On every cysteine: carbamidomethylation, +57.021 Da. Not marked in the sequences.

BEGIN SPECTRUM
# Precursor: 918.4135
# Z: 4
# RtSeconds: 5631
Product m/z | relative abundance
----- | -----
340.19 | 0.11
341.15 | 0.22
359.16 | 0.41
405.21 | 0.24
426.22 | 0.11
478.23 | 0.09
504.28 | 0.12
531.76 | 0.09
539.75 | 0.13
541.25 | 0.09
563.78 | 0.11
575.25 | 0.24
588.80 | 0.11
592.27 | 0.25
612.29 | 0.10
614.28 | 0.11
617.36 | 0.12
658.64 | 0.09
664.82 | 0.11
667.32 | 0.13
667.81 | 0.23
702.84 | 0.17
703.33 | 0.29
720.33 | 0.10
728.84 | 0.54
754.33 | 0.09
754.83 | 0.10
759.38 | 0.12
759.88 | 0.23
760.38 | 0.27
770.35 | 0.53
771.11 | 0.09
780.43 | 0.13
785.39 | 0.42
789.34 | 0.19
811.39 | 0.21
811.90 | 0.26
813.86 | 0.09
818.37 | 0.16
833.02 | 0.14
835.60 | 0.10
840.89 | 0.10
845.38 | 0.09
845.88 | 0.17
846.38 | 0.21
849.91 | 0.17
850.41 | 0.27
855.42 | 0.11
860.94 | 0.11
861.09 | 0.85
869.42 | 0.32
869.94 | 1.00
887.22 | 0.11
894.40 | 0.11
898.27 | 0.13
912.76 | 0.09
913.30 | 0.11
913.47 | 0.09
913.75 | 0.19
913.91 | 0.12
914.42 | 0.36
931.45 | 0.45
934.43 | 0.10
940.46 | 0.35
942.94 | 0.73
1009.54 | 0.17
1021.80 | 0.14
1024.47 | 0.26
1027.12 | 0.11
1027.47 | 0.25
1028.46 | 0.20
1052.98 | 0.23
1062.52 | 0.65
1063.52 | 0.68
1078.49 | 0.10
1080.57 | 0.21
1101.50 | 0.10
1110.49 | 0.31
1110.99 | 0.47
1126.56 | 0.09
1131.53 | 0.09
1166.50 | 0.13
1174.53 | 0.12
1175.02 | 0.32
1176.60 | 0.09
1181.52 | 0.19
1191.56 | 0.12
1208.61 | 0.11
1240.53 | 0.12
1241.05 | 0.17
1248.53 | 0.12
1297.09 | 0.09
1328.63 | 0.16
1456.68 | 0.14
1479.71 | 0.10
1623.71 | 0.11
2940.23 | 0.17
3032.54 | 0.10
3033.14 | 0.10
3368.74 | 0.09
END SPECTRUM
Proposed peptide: DKYANPEIM[Oxidation]IMEN[Deamidated]GYGEELGASDSVAVGTADHNR (confidence 99%)
Chemical formula: C153H236N42O59S2
Precursor mass error: +1.4 ppm
Backbone bonds with an ion: 23 of 33
Residues whose order the peaks leave open: D1-A4, P6-E7, G20-A21, S22-D23, S24-V25, G28-T29, H32-R34
Peak assignments:
426.22	y3
541.25	y4
612.29	y5
770.35	y7
869.42	y8
940.46	y9
1126.56	y11
563.78	y11²⁺
1328.63	y13
664.82	y13²⁺
1456.68	y15
728.84	y15²⁺
785.39	y16²⁺
849.91	y17²⁺
914.42	y18²⁺
942.94	y19²⁺
1024.47	y20²⁺
1052.98	y21²⁺
1110.49	y22²⁺
1175.02	y23²⁺
1240.53	y24²⁺
1297.09	y25²⁺
1027.12	y29³⁺
478.23	b4
592.27	b5
818.37	b7
931.45	b8
1078.49	b9
539.75	b9²⁺
1191.56	b10
1623.71	b14
720.33	y15-NH3²⁺
840.89	y17-H2O²⁺
934.43	y19-NH3²⁺
1101.50	y22-H2O²⁺
1166.50	y23-NH3²⁺
575.25	b5-NH3
913.91	precursor-H2O⁴⁺
340.19	int. PEI
341.15	int. NPE
850.41	y17²⁺+i
1027.47	y29³⁺+i
1110.99	y22²⁺+i

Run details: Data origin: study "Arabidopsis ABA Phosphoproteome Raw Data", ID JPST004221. Sample source (organism): Arabidopsis thaliana. The study tracks how the Arabidopsis phosphoproteome responds to abscisic acid over time in shoots and roots. Two-week-old wild-type Col-0 seedlings were treated with 50 µM ABA for 0, 15, 30 and 90 min, with three independent biological replicates per condition. Recorded for this sample: strain: Col-0; genotype: wild type; material: root; treatment: abscisic acid (ABA); dose: 50 µM; time: 0 min; extract: phosphopeptide enrichment (HAMMOC). The protease here was trypsin. The instrument was Q Exactive, and the fragmentation method was HCD.